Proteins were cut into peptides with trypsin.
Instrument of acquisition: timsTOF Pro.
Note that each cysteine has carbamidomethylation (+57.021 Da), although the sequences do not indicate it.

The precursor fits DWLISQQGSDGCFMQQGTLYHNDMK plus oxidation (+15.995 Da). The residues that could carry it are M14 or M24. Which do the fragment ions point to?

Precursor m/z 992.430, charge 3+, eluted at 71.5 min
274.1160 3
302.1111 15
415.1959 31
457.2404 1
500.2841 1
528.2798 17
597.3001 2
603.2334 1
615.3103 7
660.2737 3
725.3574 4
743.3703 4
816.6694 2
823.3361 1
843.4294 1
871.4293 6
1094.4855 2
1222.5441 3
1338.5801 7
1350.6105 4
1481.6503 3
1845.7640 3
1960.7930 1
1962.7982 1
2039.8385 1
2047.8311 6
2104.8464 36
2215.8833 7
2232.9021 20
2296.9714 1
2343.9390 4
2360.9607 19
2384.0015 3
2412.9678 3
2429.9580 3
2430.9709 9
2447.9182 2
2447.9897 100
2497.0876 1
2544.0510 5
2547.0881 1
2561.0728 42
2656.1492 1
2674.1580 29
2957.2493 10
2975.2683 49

ion(s): y5 at 660.2737, y10 at 1222.5441 and y11 at 1350.6105 | fits: M24 | does not fit: M14. Modified at M24: DWLISQQGSDGCFMQQGTLYHNDM[+15.9949]K.

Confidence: 99%
Fragment annotation: 274.1160 = a2; 302.1111 = b2; 415.1959 = b3; 457.2404 = internal ISQQ; 500.2841 = a4; 528.2798 = b4; 597.3001 = b5-H2O; 615.3103 = b5; 660.2737 = y5; 725.3574 = b6-H2O; 743.3703 = b6; 823.3361 = y6; 843.4294 = a7; 871.4293 = b7; 1094.4855 = y9; 1222.5441 = y10; 1350.6105 = y11; 1481.6503 = y12; 1845.7640 = y15; 1960.7930 = y16; 2039.8385 = b18; 2047.8311 = y17; 2104.8464 = y18; 2215.8833 = y19-NH3; 2232.9021 = y19; 2296.9714 = y20-CH4SO; 2343.9390 = y20-NH3; 2360.9607 = y20; 2384.0015 = y21-CH4SO; 2430.9709 = y21-NH3; 2447.9897 = y21; 2497.0876 = y22-CH4SO; 2544.0510 = y22-NH3; 2561.0728 = y22; 2656.1492 = y23-H2O; 2674.1580 = y23; 2975.2683 = precursor